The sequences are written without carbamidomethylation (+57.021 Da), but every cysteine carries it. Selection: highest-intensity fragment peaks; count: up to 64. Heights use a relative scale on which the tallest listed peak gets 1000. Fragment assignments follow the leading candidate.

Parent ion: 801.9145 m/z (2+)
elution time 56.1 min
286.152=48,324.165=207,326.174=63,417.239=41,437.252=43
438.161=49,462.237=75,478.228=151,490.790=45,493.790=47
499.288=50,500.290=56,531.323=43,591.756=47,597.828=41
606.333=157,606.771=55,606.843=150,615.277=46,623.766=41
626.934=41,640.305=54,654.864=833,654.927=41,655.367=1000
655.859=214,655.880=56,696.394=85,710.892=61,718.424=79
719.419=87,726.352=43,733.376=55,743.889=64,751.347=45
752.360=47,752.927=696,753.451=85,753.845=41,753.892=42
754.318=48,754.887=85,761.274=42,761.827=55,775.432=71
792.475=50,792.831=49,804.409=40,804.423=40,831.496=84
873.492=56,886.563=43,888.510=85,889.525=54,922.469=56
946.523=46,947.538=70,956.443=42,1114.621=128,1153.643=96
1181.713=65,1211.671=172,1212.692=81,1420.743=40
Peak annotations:
ion	m/z
y3	324.165
y4	437.252
int. PPPAD	478.228
y10-H2O++	500.290
y12++	606.333
y13++	654.864
y13++ isotope	655.367
y14-H3PO4++	696.394
y7	718.424
parent-H3PO4++	752.927
b7-H2O	754.318
y8	831.496
y9	946.523
y11	1114.621
b12-H3PO4	1181.713
y12	1211.671
Suggested sequence: LT[+79.9663]PPPADLPLALPAH
Match confidence: 99%
Monoisotopic mass: 1601.8218 Da
Precursor error: -4.6 ppm
Matched intensity: 57%
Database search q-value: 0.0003
Species: Homo sapiens
Residues the ladder does not order: L1-T2, P5-A6, P9-A11, P13-H15

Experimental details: This sample is of Homo sapiens origin. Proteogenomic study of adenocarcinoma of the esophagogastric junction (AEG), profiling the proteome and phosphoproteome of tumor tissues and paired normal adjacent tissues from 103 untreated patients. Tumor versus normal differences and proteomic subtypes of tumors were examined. Enzymatic digestion was performed using trypsin. For these measurements the instrument was autoflex.